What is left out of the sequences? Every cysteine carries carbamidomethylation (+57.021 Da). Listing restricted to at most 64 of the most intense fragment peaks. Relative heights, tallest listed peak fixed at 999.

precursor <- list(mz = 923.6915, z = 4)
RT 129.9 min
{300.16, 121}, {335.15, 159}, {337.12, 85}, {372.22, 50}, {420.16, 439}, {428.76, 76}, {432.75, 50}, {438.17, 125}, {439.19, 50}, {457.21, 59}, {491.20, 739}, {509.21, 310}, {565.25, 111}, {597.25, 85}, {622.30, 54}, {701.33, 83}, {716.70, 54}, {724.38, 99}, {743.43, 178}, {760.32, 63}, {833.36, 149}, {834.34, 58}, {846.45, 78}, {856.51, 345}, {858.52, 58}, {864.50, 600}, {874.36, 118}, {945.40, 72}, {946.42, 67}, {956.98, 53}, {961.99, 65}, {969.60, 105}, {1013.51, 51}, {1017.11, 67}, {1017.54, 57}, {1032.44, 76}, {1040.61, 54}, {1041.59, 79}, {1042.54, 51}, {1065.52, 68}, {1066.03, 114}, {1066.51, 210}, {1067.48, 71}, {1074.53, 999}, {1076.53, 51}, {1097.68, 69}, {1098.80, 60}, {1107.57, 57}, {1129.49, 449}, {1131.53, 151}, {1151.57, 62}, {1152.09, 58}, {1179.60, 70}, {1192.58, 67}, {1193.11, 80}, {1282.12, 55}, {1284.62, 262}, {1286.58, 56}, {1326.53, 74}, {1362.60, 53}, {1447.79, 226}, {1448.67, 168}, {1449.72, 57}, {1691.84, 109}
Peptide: RPYGVGLLIAGYDDMGPHIFQTCPSANYFDCR isolated at M+1
Estimated confidence: fair, 75%
Also possible: RPYGVGLLIAGYDDMGPHIFQ(deam)TCPSANYFDCR - speculative, 10%
Deamidation and a 13C precursor both add about 1 Da.
Protein match: Proteasome subunit alpha type-1 (PSMA1, P25786)
Residues: 126-157
Species: Homo sapiens
Observed mass: 3690.737 Da (M+1 peak)
Annotation, assuming the first: {"335.15": "y2", "372.22": "b7++", "428.76": "b8++", "565.25": "y9++", "597.25": "y4", "724.38": "int PHIFQT", "743.43": "b7", "760.32": "y5", "833.36": "y13++", "856.51": "b8", "874.36": "y6", "945.40": "y7", "956.98": "b18++", "969.60": "b9", "1013.51": "b19++", "1032.44": "y8", "1129.49": "y9", "1193.11": "b22-NH3++"}

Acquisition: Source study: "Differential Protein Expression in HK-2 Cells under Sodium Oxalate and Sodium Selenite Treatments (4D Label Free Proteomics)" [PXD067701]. Sample from Homo sapiens. The sample: strain: HK-2; material: cells. Digestion protease: trypsin. Setup: Q Exactive, HCD.